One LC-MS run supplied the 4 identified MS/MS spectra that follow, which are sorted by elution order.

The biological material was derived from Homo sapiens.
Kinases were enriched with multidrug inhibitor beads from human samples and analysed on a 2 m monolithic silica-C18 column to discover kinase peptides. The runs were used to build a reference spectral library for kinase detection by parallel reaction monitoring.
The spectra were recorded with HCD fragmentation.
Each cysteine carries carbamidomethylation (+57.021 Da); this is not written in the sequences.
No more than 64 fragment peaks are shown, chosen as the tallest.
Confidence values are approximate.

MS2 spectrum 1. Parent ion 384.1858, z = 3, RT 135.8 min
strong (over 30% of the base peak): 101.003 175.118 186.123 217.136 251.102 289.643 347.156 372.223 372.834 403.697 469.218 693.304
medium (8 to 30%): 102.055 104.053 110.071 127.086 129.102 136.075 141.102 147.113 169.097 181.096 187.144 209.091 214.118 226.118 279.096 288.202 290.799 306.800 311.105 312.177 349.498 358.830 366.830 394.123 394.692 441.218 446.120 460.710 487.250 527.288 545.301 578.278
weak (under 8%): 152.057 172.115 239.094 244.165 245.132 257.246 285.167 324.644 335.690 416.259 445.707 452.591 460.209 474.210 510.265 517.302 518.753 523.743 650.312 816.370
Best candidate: NVMIDHEHR
Confidence in the match: 99%
Bond coverage: 8 of 8
Precursor neutral mass: 1149.536 Da
Order not shown by the fragments: none
Peak identities:
102.055  E immonium
104.053  M immonium
110.071  H immonium
175.118  y1
186.123  a2
214.118  b2
217.136  internal MI-CO
245.132  internal MI
289.643  y4++
312.177  y2
347.156  y5++
394.692  y6-H2O++
403.697  y6++
441.218  y3
460.209  y7-H2O++
469.218  y7++
518.753  y8++
578.278  y4
693.304  y5

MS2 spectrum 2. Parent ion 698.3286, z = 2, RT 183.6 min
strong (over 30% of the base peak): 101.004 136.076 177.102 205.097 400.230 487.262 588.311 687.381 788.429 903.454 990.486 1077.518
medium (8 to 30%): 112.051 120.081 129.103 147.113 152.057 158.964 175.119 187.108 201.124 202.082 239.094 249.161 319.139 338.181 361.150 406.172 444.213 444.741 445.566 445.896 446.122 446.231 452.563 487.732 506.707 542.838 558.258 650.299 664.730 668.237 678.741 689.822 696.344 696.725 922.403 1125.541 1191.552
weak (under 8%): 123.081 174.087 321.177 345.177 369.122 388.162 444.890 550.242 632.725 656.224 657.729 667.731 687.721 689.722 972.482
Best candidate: GFNSSDTVTSPQR
Confidence in the match: 99%
Bond coverage: 10 of 12
Precursor neutral mass: 1394.643 Da
Order not shown by the fragments: G1-F2, P11-Q12
Peak identities:
120.081  F immonium
174.087  internal NS-CO
175.119  y1
177.102  a2
201.124  internal TV
202.082  internal NS
205.097  b2
319.139  b3
388.162  b4-H2O
400.230  y3
406.172  b4
487.262  y4
588.311  y5
687.381  y6
689.822  precursor-NH3++
788.429  y7
903.454  y8
972.482  y9-H2O
990.486  y9
1077.518  y10
1191.552  y11

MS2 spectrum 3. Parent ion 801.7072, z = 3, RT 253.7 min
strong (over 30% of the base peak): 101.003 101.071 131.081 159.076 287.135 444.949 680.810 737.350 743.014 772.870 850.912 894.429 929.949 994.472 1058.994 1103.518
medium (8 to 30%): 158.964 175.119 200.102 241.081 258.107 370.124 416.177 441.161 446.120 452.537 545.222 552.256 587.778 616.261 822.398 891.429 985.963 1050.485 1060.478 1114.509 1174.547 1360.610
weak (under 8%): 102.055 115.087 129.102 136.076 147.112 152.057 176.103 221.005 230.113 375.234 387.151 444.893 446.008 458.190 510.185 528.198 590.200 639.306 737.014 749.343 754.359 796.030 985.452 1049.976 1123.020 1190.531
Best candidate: SAQEEASGVALGEAPDHSYESLR
Confidence in the match: 99%
Bond coverage: 15 of 22
Precursor neutral mass: 2402.100 Da
Order not shown by the fragments: S1-A2, G12-E13, P15-D16, H17-E20, S21-L22
Peak identities:
101.071  Q immonium
102.055  E immonium
131.081  a2
136.076  Y immonium
159.076  b2
175.119  y1
200.102  internal AQ
230.113  internal QE-CO
258.107  internal QE
287.135  b3
375.234  y3
387.151  internal QEE
416.177  b4
458.190  internal AQEE
528.198  b5-NH3
545.222  b5
552.256  y9++
587.778  y10++
616.261  b6
680.810  y12++
737.350  y13++
772.870  y14++
796.030  precursor-NH3+++
822.398  y15++
850.912  y16++
891.429  y7
894.429  y17++
929.949  y18++
985.963  y19-NH3++
994.472  y19++
1049.976  y20-H2O++
1050.485  y20-NH3++
1058.994  y20++
1103.518  y9
1114.509  y21-NH3++
1123.020  y21++
1174.547  y10
1360.610  y12

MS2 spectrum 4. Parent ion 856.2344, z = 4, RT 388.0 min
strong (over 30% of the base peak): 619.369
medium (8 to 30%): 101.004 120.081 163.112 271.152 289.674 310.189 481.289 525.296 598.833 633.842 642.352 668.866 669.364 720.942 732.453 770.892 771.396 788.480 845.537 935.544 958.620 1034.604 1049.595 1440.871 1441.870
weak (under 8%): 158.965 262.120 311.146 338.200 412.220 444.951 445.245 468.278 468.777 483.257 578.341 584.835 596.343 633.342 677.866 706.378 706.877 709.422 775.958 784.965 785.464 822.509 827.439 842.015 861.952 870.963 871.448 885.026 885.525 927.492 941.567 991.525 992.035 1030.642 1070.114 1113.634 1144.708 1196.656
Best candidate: NRPLPPLFNFSAGELSIQPSLNAILIPPHLR
Confidence in the match: 99%
Bond coverage: 20 of 30
Precursor neutral mass: 3420.908 Da
Order not shown by the fragments: N1-R2, P3-L4, P19-A23, P27-R31
Peak identities:
120.081  F immonium
262.120  internal FN
271.152  b2
289.674  b5++
310.189  y5++
338.200  b6++
412.220  internal PSLN
468.278  b8++
468.777  b8++ isotope
481.289  b4
483.257  internal PSLNA
525.296  b9++
578.341  b5
596.343  internal PSLNAI
598.833  b10++
619.369  y5
633.342  b11-H2O++
633.842  b11-NH3++
642.352  b11++
668.866  b12-H2O++
669.364  b12-H2O++ isotope
677.866  b12++
706.378  b13++
706.877  b13++ isotope
720.942  y13++
732.453  y6
770.892  b14++
771.396  b14++ isotope
775.958  y14-H2O++
784.965  y14++
785.464  y14++ isotope
788.480  b7
827.439  b15++
845.537  y7
861.952  b16-H2O++
870.963  b16++
885.026  y16++
885.525  y16++ isotope
927.492  b17++
935.544  b8
941.567  y17++
958.620  y8
991.525  b18++
992.035  b18++ isotope
1034.604  y19++
1049.595  b9
1070.114  y20++
1113.634  y21++
1196.656  b10
1440.871  y13
1441.870  y13 isotope